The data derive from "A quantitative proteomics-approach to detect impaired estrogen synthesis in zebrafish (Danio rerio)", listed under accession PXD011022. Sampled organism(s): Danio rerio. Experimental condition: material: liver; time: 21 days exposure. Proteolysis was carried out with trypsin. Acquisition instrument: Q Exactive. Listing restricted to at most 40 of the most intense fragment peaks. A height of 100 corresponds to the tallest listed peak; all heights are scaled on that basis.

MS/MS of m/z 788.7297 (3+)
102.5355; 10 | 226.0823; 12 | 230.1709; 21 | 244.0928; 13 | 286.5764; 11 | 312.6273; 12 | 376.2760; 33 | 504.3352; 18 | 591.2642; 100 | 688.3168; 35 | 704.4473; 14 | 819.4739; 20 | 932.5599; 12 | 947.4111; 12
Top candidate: [TMT6plex]-MDDPVC[Carbamidomethyl]ENEILDSLQK[TMT6plex] (very strong)
Theoretical neutral mass: 2363.1754 Da
Error: -3.5 ppm
Share of listed intensity explained: 90%
Cleavages seen: 8 of 15
Protein: Glycine dehydrogenase (Decarboxylating), mitochondrial isoform X1 (gldc, A0AC58JHF1)
Residues: 114-129
Organism: Danio rerio
Fragment annotation: EN-H2O internal = 226.0823, cleaved tag = 230.1709, EN internal = 244.0928, y1 = 376.2760, y2 = 504.3352, b3 = 591.2642, b4 = 688.3168, y4 = 704.4473, y5 = 819.4739, y6 = 932.5599, b6 = 947.4111